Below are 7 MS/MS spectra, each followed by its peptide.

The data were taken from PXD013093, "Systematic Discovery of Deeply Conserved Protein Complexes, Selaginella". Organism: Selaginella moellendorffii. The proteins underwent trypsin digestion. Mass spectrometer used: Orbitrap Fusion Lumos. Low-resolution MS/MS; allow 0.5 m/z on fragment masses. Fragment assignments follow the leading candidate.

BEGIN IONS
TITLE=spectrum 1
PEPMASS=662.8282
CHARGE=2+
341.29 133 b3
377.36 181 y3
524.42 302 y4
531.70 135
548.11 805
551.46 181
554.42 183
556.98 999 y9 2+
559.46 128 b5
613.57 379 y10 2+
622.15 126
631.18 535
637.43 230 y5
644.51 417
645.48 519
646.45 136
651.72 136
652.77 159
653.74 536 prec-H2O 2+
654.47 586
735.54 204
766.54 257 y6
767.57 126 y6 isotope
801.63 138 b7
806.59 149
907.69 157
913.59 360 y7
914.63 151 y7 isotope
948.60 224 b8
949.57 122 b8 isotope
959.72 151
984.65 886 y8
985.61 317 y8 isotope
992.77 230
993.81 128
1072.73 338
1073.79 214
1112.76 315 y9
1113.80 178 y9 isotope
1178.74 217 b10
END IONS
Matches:
1. VLQAM[Oxidation]ELM[Oxidation]TEK | 0.99
Formula: C55H97N13O20S2
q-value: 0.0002
Measured neutral mass: 1323.642 Da

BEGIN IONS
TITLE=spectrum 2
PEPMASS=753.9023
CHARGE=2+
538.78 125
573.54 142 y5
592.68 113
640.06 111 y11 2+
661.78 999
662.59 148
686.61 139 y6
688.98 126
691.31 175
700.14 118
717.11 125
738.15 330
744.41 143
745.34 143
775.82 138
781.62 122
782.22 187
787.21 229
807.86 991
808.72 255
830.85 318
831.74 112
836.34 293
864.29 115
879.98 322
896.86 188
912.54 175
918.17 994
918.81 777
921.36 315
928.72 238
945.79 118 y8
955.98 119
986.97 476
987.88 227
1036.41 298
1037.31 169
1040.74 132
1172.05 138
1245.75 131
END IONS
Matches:
1. IDFGEQMLSVVIR | 0.90
Formula: C67H111N17O20S
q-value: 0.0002
Measured neutral mass: 1505.790 Da

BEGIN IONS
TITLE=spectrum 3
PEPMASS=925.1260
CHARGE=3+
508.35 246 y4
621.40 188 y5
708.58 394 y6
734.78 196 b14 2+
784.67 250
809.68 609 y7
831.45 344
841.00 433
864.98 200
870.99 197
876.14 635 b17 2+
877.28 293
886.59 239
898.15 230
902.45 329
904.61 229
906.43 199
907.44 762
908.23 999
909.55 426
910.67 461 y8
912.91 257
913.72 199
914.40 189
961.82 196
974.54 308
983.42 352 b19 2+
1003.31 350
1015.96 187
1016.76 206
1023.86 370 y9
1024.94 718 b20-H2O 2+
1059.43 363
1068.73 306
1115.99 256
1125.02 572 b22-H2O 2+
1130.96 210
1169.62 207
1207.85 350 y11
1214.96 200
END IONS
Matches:
1. ETGFDISVASEIM[Oxidation]AVLALTTSLADM[Oxidation]R | 0.90
Formula: C118H197N29O43S2
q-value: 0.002
Measured neutral mass: 2772.356 Da

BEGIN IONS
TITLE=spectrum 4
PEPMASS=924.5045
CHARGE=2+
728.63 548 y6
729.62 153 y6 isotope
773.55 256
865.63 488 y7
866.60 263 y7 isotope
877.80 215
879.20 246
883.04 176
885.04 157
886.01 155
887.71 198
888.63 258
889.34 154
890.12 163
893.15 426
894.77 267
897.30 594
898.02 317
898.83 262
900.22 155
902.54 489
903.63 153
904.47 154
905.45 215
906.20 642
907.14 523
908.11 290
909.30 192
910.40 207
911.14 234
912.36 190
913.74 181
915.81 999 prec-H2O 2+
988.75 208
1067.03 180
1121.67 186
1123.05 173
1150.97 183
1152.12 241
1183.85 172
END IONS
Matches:
1. QEVEIVLTAHPTQINR | 0.90
Formula: C80H134N24O26
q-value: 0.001
Measured neutral mass: 1846.994 Da

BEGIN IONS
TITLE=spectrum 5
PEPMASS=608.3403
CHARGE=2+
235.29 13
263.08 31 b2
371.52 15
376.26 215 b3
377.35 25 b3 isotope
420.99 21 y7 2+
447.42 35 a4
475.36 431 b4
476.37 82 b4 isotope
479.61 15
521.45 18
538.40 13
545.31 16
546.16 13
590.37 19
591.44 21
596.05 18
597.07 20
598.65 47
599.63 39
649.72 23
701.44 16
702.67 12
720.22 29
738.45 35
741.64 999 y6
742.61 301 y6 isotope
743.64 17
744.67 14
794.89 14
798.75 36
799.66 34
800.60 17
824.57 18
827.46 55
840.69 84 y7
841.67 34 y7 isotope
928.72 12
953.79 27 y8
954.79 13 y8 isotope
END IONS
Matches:
1. DFLVPVELQR | 0.99
Formula: C56H90N14O16
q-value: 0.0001
Measured neutral mass: 1214.666 Da

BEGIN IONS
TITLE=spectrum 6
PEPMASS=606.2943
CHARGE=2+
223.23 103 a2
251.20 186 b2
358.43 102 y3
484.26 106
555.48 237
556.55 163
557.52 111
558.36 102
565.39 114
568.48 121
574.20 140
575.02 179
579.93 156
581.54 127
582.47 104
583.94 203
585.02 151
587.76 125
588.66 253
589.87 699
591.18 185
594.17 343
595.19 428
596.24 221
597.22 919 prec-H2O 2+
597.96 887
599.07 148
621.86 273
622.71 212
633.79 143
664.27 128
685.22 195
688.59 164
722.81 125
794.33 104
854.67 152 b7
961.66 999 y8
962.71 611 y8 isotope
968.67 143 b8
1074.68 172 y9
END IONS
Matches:
1. HISNWTDNPK | 0.99
Formula: C53H78N16O17
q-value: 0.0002
Measured neutral mass: 1210.574 Da

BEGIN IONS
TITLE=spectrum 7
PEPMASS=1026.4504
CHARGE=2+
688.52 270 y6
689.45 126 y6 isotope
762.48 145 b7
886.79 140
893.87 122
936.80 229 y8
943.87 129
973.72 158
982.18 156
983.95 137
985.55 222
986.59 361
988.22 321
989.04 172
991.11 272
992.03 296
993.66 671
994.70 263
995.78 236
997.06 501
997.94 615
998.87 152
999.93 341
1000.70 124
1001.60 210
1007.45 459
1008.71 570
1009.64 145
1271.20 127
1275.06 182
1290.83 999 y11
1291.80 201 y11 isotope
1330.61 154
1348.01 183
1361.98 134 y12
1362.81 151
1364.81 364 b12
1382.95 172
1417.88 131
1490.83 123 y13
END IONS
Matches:
1. SMLETEAPQETM[Oxidation]PDTEAR | 0.90
Formula: C82H134N22O35S2
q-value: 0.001
Measured neutral mass: 2050.886 Da